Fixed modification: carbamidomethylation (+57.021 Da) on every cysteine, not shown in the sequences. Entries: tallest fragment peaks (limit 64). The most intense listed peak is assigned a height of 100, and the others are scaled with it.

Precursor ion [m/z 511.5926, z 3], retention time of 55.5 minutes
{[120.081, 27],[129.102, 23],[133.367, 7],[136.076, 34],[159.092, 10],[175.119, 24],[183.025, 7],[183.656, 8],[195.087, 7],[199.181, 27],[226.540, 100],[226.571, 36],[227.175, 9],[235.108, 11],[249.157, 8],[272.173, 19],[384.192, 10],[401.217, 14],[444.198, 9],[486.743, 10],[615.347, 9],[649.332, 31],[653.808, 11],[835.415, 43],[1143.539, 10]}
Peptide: ILYNGHWFTPER
Probability correct: 99%
Could also be: n/a
Mods: none | Molecular formula: C73H101N19O18 | Monoisotopic mass: 1531.7572 Da | Precursor mass error: -0.8 ppm | Explained intensity: 53% | Backbone bonds with an ion: 7 of 11 | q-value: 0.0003 | Observed mass: 1531.756 Da | Order not fixed by the main ion series: N4-G5, F8-T9, P10-E11
Annotated peaks: 835.415 is y6, 136.076 is Imm-Y, 649.332 is y5, 199.181 is a2, 120.081 is Imm-F, 175.119 is y1, 401.217 is y3, 653.808 is y10^2, 486.743 is y7^2, 384.192 is y3-17, 1143.539 is y9, 159.092 is Imm-W, 227.175 is b2, 195.087 is internal-GH

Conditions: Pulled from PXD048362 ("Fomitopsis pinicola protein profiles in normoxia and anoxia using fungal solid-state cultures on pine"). Species sampled: Fomitopsis pinicola. Proteins were subjected to digestion with trypsin. Acquisition instrument: Orbitrap Exploris 480.